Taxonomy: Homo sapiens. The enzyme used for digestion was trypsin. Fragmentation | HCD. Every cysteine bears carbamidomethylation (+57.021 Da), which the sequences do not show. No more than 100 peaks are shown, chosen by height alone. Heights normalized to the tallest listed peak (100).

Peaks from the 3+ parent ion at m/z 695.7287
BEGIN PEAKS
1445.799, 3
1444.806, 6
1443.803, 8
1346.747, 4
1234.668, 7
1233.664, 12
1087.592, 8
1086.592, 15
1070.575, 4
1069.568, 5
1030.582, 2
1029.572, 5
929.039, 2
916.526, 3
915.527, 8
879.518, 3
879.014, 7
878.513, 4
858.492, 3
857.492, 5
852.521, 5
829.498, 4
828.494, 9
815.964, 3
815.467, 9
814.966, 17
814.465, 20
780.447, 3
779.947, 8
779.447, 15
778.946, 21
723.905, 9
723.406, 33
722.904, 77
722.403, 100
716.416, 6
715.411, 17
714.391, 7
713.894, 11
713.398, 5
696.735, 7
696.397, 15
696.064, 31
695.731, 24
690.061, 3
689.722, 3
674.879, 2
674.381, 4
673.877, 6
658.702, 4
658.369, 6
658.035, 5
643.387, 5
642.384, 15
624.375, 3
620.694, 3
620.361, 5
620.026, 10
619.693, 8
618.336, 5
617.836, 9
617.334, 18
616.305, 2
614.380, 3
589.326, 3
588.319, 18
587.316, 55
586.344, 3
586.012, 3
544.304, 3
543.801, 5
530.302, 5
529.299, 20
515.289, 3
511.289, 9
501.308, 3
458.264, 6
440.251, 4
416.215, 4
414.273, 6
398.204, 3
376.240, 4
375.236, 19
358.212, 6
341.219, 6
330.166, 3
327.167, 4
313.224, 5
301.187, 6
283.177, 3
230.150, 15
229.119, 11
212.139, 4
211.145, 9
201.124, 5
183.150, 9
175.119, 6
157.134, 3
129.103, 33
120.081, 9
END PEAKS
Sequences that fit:
1) IDTKAIPLFGNSLKPDSLR: 0.99
Modifications: none; Chemical formula: C94H157N25O28; Precursor error: +0.6 ppm; Share of listed intensity explained: 94%; Backbone bonds with an ion: 16 of 18; Protein: Aldo-keto reductase family 7 member A3 (AKR7A3, O95154); Protein positions: 74-92; Measured neutral mass: 2084.164 Da
Ions assigned:
  175.119 y1+
  375.236 y3+
  587.316 y5+
  715.411 y6+
  358.212 y6++
  828.494 y7+
  915.527 y8+
  1029.572 y9+
  515.289 y9++
  1086.592 y10+
  543.801 y10++
  1233.664 y11+
  617.334 y11++
  1346.747 y12+
  673.877 y12++
  1443.803 y13+
  722.403 y13++
  778.946 y14++
  814.465 y15++
  878.513 y16++
  586.012 y16+++
  929.039 y17++
  619.693 y17+++
  658.035 y18+++
  229.119 b2+
  330.166 b3+
  458.264 b4+
  529.299 b5+
  642.384 b6+
  852.521 b8+
  1069.568 y10-NH3+
  713.398 y13-H2O++
  713.894 y13-NH3++
  440.251 b4-H2O+
  511.289 b5-H2O+
  624.375 b6-H2O+
  201.124 a2+
  501.308 a5+
  689.722 precursor-H2O+++
  695.731 precursor+++
  183.150 int IP-CO
  211.145 int IP
  212.139 int TK-H2O
  230.150 int TK
  283.177 int TKA-H2O
  301.187 int TKA
  313.224 int KAI
  414.273 int TKAI
  416.215 int DTKA
  120.081 imm F
  376.240 y3+ isotope
  530.302 b5+ isotope
  544.304 y10++ isotope
  586.344 y16+++ isotope
  588.319 y5+ isotope
  589.326 y5+ 2nd isotope
  617.836 y11++ isotope
  618.336 y11++ 2nd isotope
  620.026 y17+++ isotope
  620.361 y17+++ 2nd isotope
  620.694 y17+++ 3rd isotope
  643.387 b6+ isotope
  658.369 y18+++ isotope
  658.702 y18+++ 2nd isotope
  674.381 y12++ isotope
  674.879 y12++ 2nd isotope
  690.061 precursor-H2O+++ isotope
  696.064 precursor+++ isotope
  696.397 precursor+++ 2nd isotope
  696.735 precursor+++ 3rd isotope
  714.391 y13-NH3++ isotope
  716.416 y6+ isotope
  722.904 y13++ isotope
  723.406 y13++ 2nd isotope
  723.905 y13++ 3rd isotope
  779.447 y14++ isotope
  779.947 y14++ 2nd isotope
  780.447 y14++ 3rd isotope
  814.966 y15++ isotope
  815.467 y15++ 2nd isotope
  815.964 y15++ 3rd isotope
  829.498 y7+ isotope
  879.014 y16++ isotope
  879.518 y16++ 2nd isotope
  916.526 y8+ isotope
  1030.582 y9+ isotope
  1070.575 y10-NH3+ isotope
  1087.592 y10+ isotope
  1234.668 y11+ isotope
  1444.806 y13+ isotope
  1445.799 y13+ 2nd isotope